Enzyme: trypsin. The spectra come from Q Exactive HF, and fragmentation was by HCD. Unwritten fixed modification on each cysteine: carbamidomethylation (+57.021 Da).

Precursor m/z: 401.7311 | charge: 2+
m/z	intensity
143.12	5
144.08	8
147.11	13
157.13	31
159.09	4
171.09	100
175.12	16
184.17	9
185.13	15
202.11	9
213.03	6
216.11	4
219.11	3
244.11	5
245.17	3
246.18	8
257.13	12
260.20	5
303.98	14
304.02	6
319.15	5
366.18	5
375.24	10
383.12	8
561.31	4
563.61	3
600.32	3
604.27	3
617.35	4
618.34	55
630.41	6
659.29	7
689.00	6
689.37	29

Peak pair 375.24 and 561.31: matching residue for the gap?
Taking the difference yields 186.07, in agreement with tryptophan (W), residue mass 186.08.

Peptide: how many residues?
Its length is 7 residues.

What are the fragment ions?
157.13 (a2) | 159.09 (immonium W) | 175.12 (y1) | 185.13 (b2) | 375.24 (y3) | 561.31 (y4) | 618.34 (y5) | 689.37 (y6)

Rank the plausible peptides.
LAGWLSR [confident]

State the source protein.
Calcitonin receptor-stimulating peptide 1 (CRSP1, Q75V95), residues 91 to 97.

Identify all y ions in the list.
y1, y3, y4, y5 and y6.

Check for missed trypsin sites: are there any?
No.

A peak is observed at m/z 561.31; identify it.
m/z 561.31 is identified as y4, representing the last 4 residues (WLSR), charge 1+.